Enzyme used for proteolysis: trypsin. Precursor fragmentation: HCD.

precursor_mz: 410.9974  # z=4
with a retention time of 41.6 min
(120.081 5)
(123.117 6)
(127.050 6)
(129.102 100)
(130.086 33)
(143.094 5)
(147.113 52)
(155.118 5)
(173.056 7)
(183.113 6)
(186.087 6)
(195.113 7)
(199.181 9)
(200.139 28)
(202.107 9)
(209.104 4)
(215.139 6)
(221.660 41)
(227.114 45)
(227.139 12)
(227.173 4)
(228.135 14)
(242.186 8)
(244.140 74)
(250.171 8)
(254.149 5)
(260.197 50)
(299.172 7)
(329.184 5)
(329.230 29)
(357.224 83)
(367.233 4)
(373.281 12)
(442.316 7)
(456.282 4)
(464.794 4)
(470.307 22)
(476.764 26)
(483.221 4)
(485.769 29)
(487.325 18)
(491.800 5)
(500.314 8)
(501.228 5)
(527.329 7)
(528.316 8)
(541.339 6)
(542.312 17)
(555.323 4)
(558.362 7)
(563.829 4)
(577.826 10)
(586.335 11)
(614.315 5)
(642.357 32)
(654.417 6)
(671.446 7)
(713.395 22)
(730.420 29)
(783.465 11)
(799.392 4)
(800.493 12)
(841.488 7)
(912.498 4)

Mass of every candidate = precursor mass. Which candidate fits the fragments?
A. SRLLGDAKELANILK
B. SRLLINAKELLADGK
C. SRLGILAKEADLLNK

Best fit: A
Matching the b and y ions to the spectrum gives 20 for A, 5 for B and 6 for C.

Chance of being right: 0.99
Peak identities: y1-H2O = 129.102, b3 = 357.224, b2 = 244.140, y1 = 147.113, y2 = 260.197, b2-NH3 = 227.114, y1-NH3 = 130.086, b6 = 642.357, a3 = 329.230, b9^2 = 485.769, internal AK = 200.139, b9-H2O^2 = 476.764, b4 = 470.307, b7 = 713.395, y4 = 487.325, b10^2 = 542.312, internal NI = 228.135, y7 = 800.493, y3 = 373.281, y7-NH3 = 783.465, y11^2 = 586.335, b11^2 = 577.826, internal LL-CO = 199.181, y2-H2O = 242.186, y9^2 = 500.314, a4 = 442.316, y6 = 671.446, y5 = 558.362, internal GD = 173.056, internal LAN = 299.172, b5 = 527.329, b8 = 841.488, y5-NH3 = 541.339, y6-NH3 = 654.417, internal AN = 186.087, internal AKE = 329.184, y9-NH3^2 = 491.800, y8-NH3^2 = 456.282, internal LL = 227.173, y8^2 = 464.794